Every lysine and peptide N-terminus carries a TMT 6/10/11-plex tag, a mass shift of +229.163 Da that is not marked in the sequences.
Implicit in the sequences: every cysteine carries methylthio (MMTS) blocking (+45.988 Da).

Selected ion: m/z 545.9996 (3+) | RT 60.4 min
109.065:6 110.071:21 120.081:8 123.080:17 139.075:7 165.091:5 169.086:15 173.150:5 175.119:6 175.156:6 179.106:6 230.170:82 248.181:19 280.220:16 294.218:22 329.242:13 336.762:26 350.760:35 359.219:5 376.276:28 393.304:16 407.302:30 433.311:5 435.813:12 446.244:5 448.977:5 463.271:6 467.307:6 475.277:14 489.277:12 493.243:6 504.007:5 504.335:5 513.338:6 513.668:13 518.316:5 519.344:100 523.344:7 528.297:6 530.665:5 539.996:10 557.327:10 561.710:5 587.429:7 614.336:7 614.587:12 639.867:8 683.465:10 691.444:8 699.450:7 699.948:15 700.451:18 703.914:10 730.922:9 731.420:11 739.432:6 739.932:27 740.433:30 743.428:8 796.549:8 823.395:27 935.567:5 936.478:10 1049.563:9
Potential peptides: {"KLIGY(ph)FK": "99%"}
Modifications: phosphorylation on Y5
Theoretical neutral mass: 1634.9770 Da
Share of listed intensity explained: 34%
Bonds covered: 6 of 6
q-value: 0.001
Organism: Mus musculus
Measured neutral mass: 1634.977 Da
Ions assigned: 230.170 whole tag, 350.760 b2++, 407.302 b3++, 376.276 y1+, 823.395 y4+, 294.218 b1++, 435.813 b4++, 539.996 precursor-H2O+++, 557.327 b5++, 936.478 y5+, 1049.563 y6+, 120.081 immonium F, 587.429 b1+, 523.344 y2+, 513.338 precursor-H3PO4+++

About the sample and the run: The analysed material came from Mus musculus. Experimental condition: strain: C57BL/6J; material: quadriceps muscle; extract: TiO2 phosphopeptide enrichment (acetyl-lysine flow-through); sex: male; mixed groups: young, aged, aged + Corylin, pooled reference. Enzymatic digestion was performed using trypsin. Acquired on Orbitrap Fusion Lumos.